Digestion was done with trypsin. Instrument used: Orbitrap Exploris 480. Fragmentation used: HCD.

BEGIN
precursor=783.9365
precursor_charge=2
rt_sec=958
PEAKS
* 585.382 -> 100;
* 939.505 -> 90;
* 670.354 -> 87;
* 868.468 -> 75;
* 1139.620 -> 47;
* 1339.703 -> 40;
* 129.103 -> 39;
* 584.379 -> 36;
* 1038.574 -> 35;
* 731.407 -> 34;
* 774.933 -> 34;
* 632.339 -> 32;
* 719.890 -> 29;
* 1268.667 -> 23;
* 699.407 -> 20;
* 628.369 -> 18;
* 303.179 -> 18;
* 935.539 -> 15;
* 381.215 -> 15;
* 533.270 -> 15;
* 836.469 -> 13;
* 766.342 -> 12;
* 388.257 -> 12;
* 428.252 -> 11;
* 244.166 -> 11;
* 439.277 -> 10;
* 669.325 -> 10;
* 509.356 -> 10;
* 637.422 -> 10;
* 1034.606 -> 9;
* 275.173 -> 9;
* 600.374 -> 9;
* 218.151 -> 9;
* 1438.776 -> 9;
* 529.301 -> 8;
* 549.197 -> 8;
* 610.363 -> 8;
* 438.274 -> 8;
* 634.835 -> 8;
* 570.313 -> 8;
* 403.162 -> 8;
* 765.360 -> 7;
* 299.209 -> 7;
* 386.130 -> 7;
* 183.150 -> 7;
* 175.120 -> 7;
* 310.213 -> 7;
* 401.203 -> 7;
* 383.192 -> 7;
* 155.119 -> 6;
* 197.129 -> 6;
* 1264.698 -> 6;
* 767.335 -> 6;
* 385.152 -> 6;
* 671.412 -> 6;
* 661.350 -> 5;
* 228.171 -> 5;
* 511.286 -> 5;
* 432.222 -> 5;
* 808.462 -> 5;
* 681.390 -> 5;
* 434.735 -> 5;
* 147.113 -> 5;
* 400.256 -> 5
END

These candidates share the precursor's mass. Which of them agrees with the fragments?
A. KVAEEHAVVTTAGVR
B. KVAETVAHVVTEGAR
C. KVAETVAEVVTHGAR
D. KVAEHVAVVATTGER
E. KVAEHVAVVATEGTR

Best fit: B

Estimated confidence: secure, 99%
Peak annotations:
175.120  y1
228.171  b2
299.209  b3
303.179  y3
400.256  a4
401.203  int. VAET
428.252  b4
432.222  y4
434.735  y8++
511.286  b5-H2O
529.301  b5
533.270  y5
570.313  y11++
600.374  a6
610.363  b6-H2O
628.369  b6
632.339  y6
634.835  y12++
670.354  y13++
671.412  a7
681.390  b7-H2O
699.407  b7
719.890  y14++
731.407  y7
774.933  prec-H2O++
836.469  b8
868.468  y8
935.539  b9
939.505  y9
1034.606  b10
1038.574  y10
1139.620  y11
1264.698  b12
1268.667  y12
1339.703  y13
1438.776  y14